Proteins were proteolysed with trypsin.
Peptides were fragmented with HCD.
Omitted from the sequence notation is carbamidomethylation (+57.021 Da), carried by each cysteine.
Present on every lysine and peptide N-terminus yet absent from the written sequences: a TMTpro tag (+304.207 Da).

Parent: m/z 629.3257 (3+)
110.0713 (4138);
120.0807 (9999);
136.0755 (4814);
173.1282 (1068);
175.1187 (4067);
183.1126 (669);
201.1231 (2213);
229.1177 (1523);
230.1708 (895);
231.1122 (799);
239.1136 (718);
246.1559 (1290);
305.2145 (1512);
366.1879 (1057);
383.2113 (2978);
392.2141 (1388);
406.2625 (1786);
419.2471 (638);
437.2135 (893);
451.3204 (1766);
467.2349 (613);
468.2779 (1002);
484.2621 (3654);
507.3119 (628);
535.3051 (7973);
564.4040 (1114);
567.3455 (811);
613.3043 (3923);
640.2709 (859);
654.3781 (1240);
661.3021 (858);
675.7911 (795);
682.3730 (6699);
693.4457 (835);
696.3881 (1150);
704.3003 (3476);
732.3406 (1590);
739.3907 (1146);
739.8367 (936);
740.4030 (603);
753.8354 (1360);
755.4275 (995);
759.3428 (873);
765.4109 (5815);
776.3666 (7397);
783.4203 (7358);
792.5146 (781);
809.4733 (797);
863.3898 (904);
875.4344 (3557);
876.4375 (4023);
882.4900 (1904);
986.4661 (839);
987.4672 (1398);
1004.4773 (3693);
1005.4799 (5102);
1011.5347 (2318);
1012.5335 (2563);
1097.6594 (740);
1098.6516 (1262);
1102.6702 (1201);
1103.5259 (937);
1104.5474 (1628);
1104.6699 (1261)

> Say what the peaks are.
y1 +R at 175.1187, y2 +A at 246.1559, y3 +H at 383.2113, y4 +T at 484.2621, y5 +E at 613.3043, y6 +Y at 776.3666, y7 +V at 875.4344, y8 +E at 1004.4773, b1 +T at 406.2625, b2 +E at 535.3051, b3 +F at 682.3730, b4 +T at 783.4203, b5 +V at 882.4900, b6 +E at 1011.5347, y3-17 at 366.1879, y4-17 at 467.2349, y6-17 at 759.3428, y8-18 at 986.4661, y12-17(2+) at 732.3406, b4-18 at 765.4109, a2 at 507.3119, a3 at 654.3781, a4 at 755.4275, internal TV-28 at 173.1282, internal TV-18 at 183.1126, internal TV at 201.1231, internal VE at 229.1177, internal TH at 239.1136, immonium H at 110.0713, immonium F at 120.0807, immonium Y at 136.0755, whole tag at 305.2145, b6 13C at 1012.5335

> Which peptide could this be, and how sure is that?
TEFTVEVYETHAR
How sure: firm

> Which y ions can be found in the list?
y1, y2, y3, y4, y5, y6, y7 and y8.